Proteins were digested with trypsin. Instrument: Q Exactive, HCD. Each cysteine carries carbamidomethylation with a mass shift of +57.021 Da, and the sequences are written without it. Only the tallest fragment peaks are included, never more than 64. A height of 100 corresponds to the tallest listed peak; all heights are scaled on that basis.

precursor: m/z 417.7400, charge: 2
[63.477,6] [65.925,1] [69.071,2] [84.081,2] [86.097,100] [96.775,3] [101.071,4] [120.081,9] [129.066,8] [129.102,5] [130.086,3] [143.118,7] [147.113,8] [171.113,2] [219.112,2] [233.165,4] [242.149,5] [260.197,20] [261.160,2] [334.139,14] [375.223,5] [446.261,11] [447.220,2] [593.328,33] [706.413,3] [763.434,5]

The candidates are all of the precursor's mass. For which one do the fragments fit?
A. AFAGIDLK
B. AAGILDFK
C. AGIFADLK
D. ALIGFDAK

C, peptide AGIFADLK. Compare the matched b and y ions: 5 for A, 2 for B, 9 for C and 2 for D.

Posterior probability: 0.99
Fragment assignments:
84.081	imm. K-NH3
86.097	imm. L/I
101.071	a2
120.081	imm. F
129.066	b2
129.102	y1-H2O
130.086	y1-NH3
143.118	int GI-CO
147.113	y1
171.113	int GI
219.112	int FA
233.165	int IF-CO
242.149	b3
260.197	y2
261.160	int IF
334.139	int FAD
375.223	y3
446.261	y4
447.220	int IFAD
593.328	y5
706.413	y6
763.434	y7